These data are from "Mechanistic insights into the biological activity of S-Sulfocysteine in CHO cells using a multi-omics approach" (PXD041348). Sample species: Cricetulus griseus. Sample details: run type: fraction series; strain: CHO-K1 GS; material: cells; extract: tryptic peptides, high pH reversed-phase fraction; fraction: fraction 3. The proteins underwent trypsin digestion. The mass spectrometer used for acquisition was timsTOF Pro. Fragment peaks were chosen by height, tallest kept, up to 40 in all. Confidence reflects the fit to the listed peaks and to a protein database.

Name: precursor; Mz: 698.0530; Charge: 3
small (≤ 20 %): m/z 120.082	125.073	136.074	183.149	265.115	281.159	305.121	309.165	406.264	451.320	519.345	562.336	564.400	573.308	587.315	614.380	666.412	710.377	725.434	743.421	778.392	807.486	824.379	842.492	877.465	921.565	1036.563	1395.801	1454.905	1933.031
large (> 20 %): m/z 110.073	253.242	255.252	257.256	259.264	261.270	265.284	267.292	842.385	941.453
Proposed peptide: (tmtpro)-SM(ox)STDVPLVVEYK(tmtpro) (probable, 90%)
Elemental formula: C81[13C]14H156N16[15N]4O29S | Precursor mass error: -2.3 ppm | Matched intensity: 13% | Backbone bonds with an ion: 6 of 12 | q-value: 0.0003 | From protein: Proliferating cell nuclear antigen (PCNA, P57761) | Protein positions: 228-240 | Organism: Cricetulus griseus | Precursor neutral mass: 2091.137 Da | Cleavage: one end was not made by the enzyme | Order taken from the database: S1-D5, P7-V9
Assigned peaks: 451.320 -> y1, 614.380 -> y2, 743.421 -> y3, 842.492 -> y4, 842.385 -> b5, 941.453 -> b6, 778.392 -> b5-CH4SO, 824.379 -> b5-H2O, 136.074 -> imm Y